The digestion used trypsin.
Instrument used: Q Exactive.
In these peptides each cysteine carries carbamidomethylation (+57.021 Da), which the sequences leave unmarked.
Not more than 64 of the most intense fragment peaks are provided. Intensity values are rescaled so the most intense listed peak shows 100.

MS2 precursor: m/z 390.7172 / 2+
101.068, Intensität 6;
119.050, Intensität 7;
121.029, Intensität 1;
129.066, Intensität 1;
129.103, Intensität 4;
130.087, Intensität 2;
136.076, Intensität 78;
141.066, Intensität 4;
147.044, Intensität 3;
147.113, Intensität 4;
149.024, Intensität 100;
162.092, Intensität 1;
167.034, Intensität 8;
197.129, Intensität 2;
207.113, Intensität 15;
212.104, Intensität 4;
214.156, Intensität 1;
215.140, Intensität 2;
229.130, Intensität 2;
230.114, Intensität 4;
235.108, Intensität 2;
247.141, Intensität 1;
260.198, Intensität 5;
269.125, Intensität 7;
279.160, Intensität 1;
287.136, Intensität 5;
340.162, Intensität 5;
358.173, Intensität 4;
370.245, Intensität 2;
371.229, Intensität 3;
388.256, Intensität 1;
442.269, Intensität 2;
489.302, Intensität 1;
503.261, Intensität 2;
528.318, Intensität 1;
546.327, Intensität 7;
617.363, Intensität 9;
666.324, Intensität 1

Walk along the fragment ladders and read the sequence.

Precursor m/z = 390.7172, charge = 2+, neutral mass = 779.420 Da.

Take water plus a proton (19.018) as the start and read the y series from the C-terminus:
y1 147.113: +128.095 = K
y2 260.198: +113.085 = L/I
y3 388.256: +128.058 = Q
y4 489.302: +101.046 = T
y5 546.327: +57.025 = G
y6 617.363: +71.036 = A
Spacing between the final y ion and MH+: 163.06 = Y

The spectrum matches YAGTQIK, whose calculated mass is 779.418 Da. The masses do not tell L from I, so that choice is not read from the ladders.

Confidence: near certain, 99%
Peak identities: {"imm(Y)": 136.08, "a_2": 207.11, "y_6": 617.36, "int GTQ-H2O": 269.13, "y_5": 546.33, "y_2": 260.20, "int GTQ": 287.14, "int TQ-H2O": 212.10, "y_1": 147.11, "y_1-H2O": 129.10, "int TQ": 230.11, "int AGTQ": 358.17, "y_3-NH3": 371.23, "y_1-NH3": 130.09, "b_2": 235.11, "y_3-H2O": 370.25, "y_5-H2O": 528.32, "y_4": 489.30, "int AG": 129.07, "y_3": 388.26}